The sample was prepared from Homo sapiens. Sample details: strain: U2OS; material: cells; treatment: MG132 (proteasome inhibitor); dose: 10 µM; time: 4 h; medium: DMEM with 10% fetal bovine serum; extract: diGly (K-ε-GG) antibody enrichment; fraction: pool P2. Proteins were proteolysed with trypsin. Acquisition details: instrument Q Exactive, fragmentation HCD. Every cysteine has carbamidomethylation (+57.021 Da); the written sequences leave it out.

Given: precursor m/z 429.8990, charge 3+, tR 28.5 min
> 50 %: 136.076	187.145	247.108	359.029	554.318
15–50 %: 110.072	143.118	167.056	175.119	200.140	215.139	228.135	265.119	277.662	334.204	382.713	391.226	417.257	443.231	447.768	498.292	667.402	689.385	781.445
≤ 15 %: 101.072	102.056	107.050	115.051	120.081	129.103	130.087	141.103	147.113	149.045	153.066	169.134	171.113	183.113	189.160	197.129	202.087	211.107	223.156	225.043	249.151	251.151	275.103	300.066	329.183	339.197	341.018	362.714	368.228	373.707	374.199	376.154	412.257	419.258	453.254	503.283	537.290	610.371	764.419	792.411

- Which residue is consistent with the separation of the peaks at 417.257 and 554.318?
  The spacing comes out at 137.061. That corresponds to histidine (H), residue mass 137.059.

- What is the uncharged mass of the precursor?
  Using (m/z − 1.00728) × 3, the mass is 1286.675 Da.

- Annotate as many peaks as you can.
  y_1 +R (175.12) | y_2 +K[GG] (417.26) | y_3 +H (554.32) | y_3^2 (277.66) | y_4 +I (667.40) | y_4^2 (334.20) | y_5 +N (781.45) | y_5^2 (391.23) | y_6^2 +I (447.77) | y_7^2 +T (498.29) | y_3-NH3 (537.29) | y_5-NH3 (764.42) | y_5-NH3^2 (382.71) | b_2-H2O (275.10) | b_3-H2O (376.15) | a_1 (102.06) | a_2 (265.12) | internal-TI-CO (187.15) | internal-TI-H2O (197.13) | internal-IN-CO (200.14) | internal-TI (215.14) | internal-IH-CO (223.16) | internal-IN (228.14) | internal-IH (251.15) | internal-TIN (329.18) | Imm-H (110.07) | Imm-Y (136.08)

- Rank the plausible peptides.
  EYTINIHK[GG]R (prob. 99%)

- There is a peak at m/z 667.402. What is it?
  The identity of the m/z 667.402 peak is y_4: the last 4 residues (IHKR), charge 1+.